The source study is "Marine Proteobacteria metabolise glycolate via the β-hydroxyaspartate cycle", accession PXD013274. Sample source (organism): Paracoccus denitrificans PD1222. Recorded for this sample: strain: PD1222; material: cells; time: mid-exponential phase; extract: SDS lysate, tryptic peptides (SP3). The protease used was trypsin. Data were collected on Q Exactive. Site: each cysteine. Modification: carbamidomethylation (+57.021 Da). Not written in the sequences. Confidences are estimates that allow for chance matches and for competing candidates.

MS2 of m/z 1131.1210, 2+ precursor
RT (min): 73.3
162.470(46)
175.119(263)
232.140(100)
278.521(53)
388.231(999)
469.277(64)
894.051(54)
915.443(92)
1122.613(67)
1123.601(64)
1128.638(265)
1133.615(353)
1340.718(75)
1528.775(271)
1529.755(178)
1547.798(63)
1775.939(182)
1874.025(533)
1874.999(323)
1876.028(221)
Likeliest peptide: AQIGVPAGARPDLLVTQADAAAR
Match confidence: uncertain
Fragment annotation:
| m/z | ion |
|---|---|
| 175.119 | y1 |
| 388.231 | y4 |
| 469.277 | b5 |
| 1122.613 | precursor-NH3++ |
| 1128.638 | y11 |
| 1133.615 | b12 |
| 1340.718 | y13 |
| 1775.939 | y18-NH3 |
| 1874.025 | b19 |
| 1874.999 | y19-NH3 |